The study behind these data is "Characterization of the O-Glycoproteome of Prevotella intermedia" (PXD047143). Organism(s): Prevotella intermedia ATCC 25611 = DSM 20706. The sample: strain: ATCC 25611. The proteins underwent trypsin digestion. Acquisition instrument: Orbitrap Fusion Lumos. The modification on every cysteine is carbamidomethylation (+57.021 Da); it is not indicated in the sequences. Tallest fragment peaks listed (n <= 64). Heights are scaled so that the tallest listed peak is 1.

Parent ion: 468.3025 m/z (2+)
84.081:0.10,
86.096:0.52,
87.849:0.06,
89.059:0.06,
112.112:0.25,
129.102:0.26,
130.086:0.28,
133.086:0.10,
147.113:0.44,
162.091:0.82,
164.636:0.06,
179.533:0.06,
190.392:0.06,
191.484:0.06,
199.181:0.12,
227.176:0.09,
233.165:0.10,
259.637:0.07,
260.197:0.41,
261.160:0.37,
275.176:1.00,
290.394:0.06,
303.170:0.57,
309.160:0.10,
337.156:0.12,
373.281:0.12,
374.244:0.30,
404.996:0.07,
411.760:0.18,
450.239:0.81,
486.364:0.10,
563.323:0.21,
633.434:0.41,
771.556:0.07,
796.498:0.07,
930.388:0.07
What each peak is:
ion	m/z
a2	275.176
b3	450.239
b2	303.170
imm L/I	86.096
y1	147.113
y2	260.197
y5	633.434
internal FI	261.160
internal FII	374.244
y1-17	130.086
y1-18	129.102
a1	112.112
b4	563.323
internal II-28	199.181
y3	373.281
imm K-17	84.081
y4	486.364
internal FI-28	233.165
internal II	227.176
y6	796.498
Candidate sequences:
#1 [+26.0157]-IYFIIIK (confidence 0.90)
Mods: an acetaldehyde adduct on the N-terminus; Monoisotopic mass: 934.5892 Da; Mass error: +1.4 ppm; Explained intensity: 76%; Cleavages seen: 6 of 6; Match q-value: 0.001; Observed mass: 934.590 Da; Residues the ladder does not order: none